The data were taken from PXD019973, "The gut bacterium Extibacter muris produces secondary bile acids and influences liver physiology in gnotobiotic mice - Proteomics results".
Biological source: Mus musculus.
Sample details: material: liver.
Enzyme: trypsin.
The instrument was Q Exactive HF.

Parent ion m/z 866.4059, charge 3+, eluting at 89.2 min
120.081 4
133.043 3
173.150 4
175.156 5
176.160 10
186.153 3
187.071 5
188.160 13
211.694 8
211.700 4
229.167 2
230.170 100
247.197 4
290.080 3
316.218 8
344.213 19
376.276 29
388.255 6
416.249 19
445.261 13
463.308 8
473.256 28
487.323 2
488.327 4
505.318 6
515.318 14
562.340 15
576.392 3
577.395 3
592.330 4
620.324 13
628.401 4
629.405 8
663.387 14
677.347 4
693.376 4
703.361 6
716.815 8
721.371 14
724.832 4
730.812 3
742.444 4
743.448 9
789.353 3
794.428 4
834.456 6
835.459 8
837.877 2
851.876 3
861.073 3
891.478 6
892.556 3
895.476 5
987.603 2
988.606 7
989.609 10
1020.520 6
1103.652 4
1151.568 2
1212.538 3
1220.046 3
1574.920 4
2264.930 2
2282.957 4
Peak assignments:
  376.276 y1 +K[TMT6plex]
  505.318 y2 +E
  562.340 y3 +G
  663.387 y4 +T
  794.428 y5 +M
  895.476 y6 +T
  724.832 y10^2
  789.353 y11^2 +E
  344.213 b1 +[TMT6plex]-N
  473.256 b2 +E
  620.324 b3 +F
  721.371 b4 +T
  834.456 b5 +L
  891.478 b6 +G
  1020.520 b7 +E
  703.361 b4-H2O
  316.218 a1
  445.261 a2
  592.330 a3
  693.376 a4
  120.081 Imm-F
  133.043 Imm-C(cam)
  230.170 cleaved tag
Possible sequences:
1. [TMT6plex]-NEFTLGEEC[Carbamidomethyl]ELETMTGEK[TMT6plex] + a sodium ion in place of a proton (+21.982 Da) (site open) (probable, 90%)
Source protein: Fatty acid-binding protein, liver (Fabp1, P12710); Species: Mus musculus